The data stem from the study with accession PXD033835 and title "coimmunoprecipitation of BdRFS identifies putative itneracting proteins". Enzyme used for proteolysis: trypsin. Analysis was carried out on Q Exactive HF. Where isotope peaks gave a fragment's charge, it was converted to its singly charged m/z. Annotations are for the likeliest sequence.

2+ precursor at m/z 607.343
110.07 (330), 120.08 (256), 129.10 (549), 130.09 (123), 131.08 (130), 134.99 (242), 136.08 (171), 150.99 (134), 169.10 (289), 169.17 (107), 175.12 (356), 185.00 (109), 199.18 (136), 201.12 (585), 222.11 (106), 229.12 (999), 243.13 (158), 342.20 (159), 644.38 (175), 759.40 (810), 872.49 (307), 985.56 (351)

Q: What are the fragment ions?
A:
- y1, 175.12
- y5, 644.38
- y6, 759.40
- y7, 872.49
- y8, 985.56
- b2, 229.12
- b3, 342.20
- a2, 201.12
- internal EL, 243.13

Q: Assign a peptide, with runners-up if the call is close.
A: VELLDEVQIR
How sure: confident

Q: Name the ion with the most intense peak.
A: Identity of m/z 229.12: b2 - the first 2 residues (VE), charge 1+.

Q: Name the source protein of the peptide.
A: D-lactate dehydrogenase (cytochrome) (LOC100834649, I1H3J6), residues 342 to 351.

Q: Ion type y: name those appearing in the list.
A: y1, y5, y6, y7 and y8.